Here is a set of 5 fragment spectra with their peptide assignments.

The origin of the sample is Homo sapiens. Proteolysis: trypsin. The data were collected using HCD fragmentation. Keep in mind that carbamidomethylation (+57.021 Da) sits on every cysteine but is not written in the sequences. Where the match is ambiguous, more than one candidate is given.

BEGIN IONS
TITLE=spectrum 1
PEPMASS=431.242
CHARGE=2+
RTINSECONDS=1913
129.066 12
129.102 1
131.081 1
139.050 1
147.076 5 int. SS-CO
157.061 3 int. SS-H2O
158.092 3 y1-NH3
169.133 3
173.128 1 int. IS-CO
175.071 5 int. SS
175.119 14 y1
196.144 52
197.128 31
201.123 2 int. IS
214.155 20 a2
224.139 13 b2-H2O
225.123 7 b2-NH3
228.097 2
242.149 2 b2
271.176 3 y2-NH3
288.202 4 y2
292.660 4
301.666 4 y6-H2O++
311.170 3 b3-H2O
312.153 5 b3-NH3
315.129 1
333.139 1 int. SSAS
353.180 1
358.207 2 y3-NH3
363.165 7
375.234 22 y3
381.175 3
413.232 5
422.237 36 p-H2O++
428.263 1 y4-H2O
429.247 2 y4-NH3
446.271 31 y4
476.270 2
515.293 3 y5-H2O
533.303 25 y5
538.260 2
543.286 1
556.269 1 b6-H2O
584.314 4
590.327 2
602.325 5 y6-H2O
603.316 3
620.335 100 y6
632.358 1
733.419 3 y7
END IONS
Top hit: QISSASLR, probability 99%
Modifications: none
Molecular formula: C35H64N12O13
Calculated monoisotopic mass: 860.4716 Da
Measured neutral mass: 860.469 Da

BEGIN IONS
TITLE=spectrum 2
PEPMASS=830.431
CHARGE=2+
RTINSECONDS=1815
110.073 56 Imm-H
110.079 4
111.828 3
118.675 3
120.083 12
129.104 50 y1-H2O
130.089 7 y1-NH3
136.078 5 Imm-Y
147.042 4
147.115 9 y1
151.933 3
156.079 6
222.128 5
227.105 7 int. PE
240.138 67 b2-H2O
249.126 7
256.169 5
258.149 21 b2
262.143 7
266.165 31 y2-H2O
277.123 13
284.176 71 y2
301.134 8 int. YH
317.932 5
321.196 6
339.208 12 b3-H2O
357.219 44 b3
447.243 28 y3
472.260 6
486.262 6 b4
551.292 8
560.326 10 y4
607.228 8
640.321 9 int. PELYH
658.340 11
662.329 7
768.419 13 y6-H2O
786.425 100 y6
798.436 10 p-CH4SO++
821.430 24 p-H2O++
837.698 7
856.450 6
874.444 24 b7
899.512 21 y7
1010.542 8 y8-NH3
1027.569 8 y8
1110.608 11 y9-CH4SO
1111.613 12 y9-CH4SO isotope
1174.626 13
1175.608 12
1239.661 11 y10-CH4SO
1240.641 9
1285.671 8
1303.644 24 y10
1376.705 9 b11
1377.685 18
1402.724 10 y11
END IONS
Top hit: EKVEM(ox)QLPELYHK, probability 99%
Modifications: oxidation on M5
Molecular formula: C74H118N18O23S
Calculated monoisotopic mass: 1658.8338 Da
Measured neutral mass: 1658.847 Da

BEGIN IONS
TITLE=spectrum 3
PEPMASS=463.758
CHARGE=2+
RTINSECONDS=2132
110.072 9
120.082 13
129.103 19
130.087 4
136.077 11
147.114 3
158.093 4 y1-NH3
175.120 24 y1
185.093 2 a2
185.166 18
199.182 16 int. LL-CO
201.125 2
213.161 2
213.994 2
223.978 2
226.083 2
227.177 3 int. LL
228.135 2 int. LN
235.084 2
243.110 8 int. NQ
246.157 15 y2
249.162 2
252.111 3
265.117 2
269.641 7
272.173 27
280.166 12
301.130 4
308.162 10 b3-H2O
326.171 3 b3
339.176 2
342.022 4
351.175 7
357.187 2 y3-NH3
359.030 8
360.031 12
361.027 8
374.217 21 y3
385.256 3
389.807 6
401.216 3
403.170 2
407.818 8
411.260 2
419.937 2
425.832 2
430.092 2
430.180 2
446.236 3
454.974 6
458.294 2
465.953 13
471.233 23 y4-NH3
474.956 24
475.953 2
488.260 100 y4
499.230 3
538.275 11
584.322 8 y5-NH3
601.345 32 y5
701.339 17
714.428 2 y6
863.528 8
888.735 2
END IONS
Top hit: (pyro)-QTLLNQAR, probability 99%
Modifications: cyclisation to pyroglutamate on the N-terminus
Molecular formula: C39H67N13O13
Calculated monoisotopic mass: 925.4981 Da
Measured neutral mass: 925.501 Da

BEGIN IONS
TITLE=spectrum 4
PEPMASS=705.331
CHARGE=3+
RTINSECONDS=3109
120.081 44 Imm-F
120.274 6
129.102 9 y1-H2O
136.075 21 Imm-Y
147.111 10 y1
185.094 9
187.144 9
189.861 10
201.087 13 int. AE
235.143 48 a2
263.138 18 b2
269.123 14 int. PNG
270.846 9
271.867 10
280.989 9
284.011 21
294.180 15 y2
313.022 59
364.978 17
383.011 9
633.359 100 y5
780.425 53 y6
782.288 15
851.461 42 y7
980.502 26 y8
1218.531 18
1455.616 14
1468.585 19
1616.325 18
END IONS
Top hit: VYPNGAEDESAEAFPLEFK with an M+1 precursor, probability 90%
Modifications: none
Molecular formula: C96H137N21O33
Calculated monoisotopic mass: 2111.9688 Da
Measured neutral mass: 2112.971 Da (M+1 peak)

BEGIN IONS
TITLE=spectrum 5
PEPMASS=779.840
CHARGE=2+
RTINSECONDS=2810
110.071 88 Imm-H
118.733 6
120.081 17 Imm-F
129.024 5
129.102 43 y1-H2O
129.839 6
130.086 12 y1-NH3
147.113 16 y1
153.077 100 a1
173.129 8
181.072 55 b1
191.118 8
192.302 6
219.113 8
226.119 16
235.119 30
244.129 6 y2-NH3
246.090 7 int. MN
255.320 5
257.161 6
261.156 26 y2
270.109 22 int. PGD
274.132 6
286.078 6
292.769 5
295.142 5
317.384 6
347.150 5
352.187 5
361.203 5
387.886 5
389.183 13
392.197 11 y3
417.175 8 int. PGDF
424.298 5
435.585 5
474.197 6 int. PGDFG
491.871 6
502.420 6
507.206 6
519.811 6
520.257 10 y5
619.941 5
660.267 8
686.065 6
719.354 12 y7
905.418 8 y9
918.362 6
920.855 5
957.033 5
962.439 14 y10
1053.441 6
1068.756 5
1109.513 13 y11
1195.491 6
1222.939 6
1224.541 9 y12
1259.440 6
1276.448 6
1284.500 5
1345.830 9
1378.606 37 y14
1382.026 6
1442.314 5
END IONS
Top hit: (carb)-HPGDFGADAQGAMNK, probability 99%
Modifications: carbamylation on the N-terminus
Molecular formula: C64H95N21O23S
Calculated monoisotopic mass: 1557.6630 Da
Measured neutral mass: 1557.665 Da